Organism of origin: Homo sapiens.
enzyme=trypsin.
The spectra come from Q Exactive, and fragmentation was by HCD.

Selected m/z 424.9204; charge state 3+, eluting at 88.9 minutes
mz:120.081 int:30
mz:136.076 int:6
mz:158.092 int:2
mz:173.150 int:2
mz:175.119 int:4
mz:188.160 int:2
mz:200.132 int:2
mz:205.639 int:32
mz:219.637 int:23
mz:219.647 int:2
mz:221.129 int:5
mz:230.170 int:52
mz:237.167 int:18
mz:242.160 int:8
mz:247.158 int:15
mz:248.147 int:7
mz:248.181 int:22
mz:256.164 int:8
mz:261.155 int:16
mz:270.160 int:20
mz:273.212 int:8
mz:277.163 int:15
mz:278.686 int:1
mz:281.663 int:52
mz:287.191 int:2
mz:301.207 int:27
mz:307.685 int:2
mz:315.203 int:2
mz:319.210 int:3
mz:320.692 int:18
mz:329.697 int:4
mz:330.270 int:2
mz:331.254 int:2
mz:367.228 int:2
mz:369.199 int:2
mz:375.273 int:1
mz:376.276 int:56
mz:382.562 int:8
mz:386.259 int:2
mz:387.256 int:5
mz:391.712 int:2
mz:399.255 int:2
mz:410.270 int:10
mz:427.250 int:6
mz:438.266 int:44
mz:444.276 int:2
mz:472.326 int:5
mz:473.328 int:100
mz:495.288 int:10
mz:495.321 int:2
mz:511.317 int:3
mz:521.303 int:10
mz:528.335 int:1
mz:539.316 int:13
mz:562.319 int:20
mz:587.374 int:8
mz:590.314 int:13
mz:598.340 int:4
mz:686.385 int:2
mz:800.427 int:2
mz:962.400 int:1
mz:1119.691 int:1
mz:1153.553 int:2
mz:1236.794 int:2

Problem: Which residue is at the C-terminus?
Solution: K, that is, lysine.

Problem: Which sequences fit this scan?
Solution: (tmt)-AHTFNPK(tmt)
Reliability: 98%

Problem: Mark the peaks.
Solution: 376.276 y1 | 473.328 y2 | 237.167 y2 2+ | 587.374 y3 | 301.207 b1 | 438.266 b2 | 219.637 b2 2+ | 539.316 b3 | 270.160 b3 2+ | 686.385 b4 | 800.427 b5 | 521.303 b3-H2O | 261.155 b3-H2O 2+ | 391.712 b5-H2O 2+ | 273.212 a1 | 410.270 a2 | 511.317 a3 | 120.081 imm. F | 230.170 tag ion

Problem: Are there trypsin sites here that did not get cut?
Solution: There are none.

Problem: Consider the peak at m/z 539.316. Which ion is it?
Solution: The annotation at m/z 539.316 is b3, which stands for the first 3 residues (AHT), charge 1+.

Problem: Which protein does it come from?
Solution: Cytosol aminopeptidase (LAP3, P28838), residues 378 to 384.

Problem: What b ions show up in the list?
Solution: b1, b2, b3, b4 and b5.